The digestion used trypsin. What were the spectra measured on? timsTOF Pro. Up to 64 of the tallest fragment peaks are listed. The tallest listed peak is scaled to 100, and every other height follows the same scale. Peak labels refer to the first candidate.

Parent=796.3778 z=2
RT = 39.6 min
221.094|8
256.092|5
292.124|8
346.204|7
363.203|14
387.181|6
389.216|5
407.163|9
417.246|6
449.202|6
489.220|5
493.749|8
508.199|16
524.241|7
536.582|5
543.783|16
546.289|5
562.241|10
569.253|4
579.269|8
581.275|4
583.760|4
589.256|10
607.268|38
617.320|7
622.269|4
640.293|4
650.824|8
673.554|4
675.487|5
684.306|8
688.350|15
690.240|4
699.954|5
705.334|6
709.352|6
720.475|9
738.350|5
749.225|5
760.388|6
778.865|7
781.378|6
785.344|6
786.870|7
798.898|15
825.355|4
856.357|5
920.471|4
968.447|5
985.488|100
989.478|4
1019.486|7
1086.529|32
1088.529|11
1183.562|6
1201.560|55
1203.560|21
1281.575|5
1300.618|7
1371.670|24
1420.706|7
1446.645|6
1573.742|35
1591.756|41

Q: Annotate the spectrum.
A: 346.204 is y3, 417.246 is y4, 546.289 is y5, 617.320 is y6, 688.350 is y7, 985.488 is y10, 1086.529 is y11, 543.783 is y11^2+, 1201.560 is y12, 1300.618 is y13, 650.824 is y13^2+, 1371.670 is y14, 221.094 is b2, 292.124 is b3, 607.268 is b6, 968.447 is y10-NH3, 1183.562 is y12-H2O, 589.256 is b6-H2O, 579.269 is a6, 1591.756 is precursor, 449.202 is YAVD internal, 569.253 is PEAAAE internal

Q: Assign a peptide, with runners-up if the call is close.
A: GYAVDTPEAAAEAAQK (99%)

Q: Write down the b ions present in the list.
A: b2, b3 and b6.

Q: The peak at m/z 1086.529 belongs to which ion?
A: The peak at m/z 1086.529 is the ion y11, which here means the last 11 residues (TPEAAAEAAQK), charge 1+.

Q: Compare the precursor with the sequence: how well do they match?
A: The theoretical value, m/z 796.3836, yields a relative error of -7.2 ppm.